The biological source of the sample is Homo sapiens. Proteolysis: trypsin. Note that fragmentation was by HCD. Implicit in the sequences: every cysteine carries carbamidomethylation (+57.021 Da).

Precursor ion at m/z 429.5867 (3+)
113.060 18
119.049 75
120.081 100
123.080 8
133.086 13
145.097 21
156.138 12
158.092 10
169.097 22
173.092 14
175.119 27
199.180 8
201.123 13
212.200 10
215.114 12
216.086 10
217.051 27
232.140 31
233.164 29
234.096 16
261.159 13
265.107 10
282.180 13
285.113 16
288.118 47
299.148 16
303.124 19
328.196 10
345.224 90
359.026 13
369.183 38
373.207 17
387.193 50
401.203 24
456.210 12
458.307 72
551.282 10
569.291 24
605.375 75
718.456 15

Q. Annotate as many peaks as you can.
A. imm F 120.081, a2 145.097, y1-NH3 158.092, internal-PA 169.097, b2 173.092, y1 175.119, y2-NH3 215.114, y2 232.140, internal-LF-CO 233.164, internal-LF 261.159, internal-IPA 282.180, b3 288.118, y3-NH3 328.196, y3 345.224, a4 373.207, b4 401.203, y4 458.307, b6-H2O 551.282, b6 569.291, y5 605.375, y6 718.456

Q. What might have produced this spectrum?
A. TADIPALFLLGR, probability 99%

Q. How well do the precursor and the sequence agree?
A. m/z calculated: 429.5871. Resulting error: -0.9 ppm.

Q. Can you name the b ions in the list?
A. b2, b3, b4 and b6.

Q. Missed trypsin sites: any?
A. None present.

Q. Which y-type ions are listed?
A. y1, y2, y3, y4, y5 and y6.